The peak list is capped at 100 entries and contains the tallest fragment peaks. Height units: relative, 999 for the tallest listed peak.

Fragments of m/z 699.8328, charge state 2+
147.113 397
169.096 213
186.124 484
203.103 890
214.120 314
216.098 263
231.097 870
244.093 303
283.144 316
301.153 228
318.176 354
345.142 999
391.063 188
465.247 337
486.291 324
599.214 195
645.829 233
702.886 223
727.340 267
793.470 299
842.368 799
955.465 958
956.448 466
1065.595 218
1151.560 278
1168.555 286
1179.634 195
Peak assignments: 147.113 -> y1 +K, 318.176 -> y3 +NG, 465.247 -> y4 +F, 727.340 -> y6 +FD, 842.368 -> y7 +D, 955.465 -> y8 +I, 1168.555 -> y10 +NV, 231.097 -> b2 +TE, 345.142 -> b3 +N, 186.124 -> y2-18, 301.153 -> y3-17, 203.103 -> a2, 214.120 -> int(NV), 216.098 -> int(EN-28), 244.093 -> int(EN)
Sequence: TENVIDFDFNGK, very high, 99%
Molecular formula: C62H91N15O22; Monoisotopic mass: 1397.6463 Da; Mass error: +3.4 ppm; Intensity explained: 71%; Cleavages seen: 8 of 11; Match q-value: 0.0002

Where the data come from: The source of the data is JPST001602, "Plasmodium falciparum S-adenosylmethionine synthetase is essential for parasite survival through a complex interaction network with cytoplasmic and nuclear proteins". Sample conditions: organism: Plasmodium falciparum; strain: NF54; extract: streptavidin pull-down of biotinylated proteins; method: nanoLC-MS/MS Orbitrap Exploris 480 DDA positive mode. The digesting enzyme was trypsin. Method used for fragmentation: HCD.